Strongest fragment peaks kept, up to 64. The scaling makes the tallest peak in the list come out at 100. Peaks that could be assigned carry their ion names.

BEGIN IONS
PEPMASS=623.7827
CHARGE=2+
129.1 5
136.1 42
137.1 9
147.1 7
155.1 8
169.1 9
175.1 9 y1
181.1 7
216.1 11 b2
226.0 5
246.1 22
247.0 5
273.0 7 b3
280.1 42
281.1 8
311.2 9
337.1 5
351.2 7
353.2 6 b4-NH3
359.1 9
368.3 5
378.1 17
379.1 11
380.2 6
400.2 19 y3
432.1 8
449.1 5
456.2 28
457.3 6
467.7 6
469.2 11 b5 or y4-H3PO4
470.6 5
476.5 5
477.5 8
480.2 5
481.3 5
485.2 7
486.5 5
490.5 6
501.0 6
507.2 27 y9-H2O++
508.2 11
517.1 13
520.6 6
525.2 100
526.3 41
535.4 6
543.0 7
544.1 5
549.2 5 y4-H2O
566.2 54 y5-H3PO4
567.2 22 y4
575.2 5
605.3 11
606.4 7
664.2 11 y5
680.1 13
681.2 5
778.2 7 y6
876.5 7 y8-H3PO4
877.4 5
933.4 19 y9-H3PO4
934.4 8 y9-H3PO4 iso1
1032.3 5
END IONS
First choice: SQGPVNPS[+79.9663]PQR
How sure: very strong
Mods: phosphorylation on S8
Formula: C48H80N17O20P
Calculated monoisotopic mass: 1245.5503 Da
Source protein: Breast cancer type 1 susceptibility protein homolog (Brca1, P48754)
Protein positions: 710-720
Taxon: Mus musculus
Neutral mass: 1245.551 Da
Order not fixed by the main ion series: S1-Q2, P4-V5, P9-Q10

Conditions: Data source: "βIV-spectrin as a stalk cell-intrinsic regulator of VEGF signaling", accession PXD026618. Source organism: Mus musculus. Conditions of this sample: material: endothelial cells; extract: phosphopeptide enrichment, TiO2. The mass spectrometer used for acquisition was Orbitrap Fusion Lumos. The fragment scans are low resolution (about ±0.5 m/z).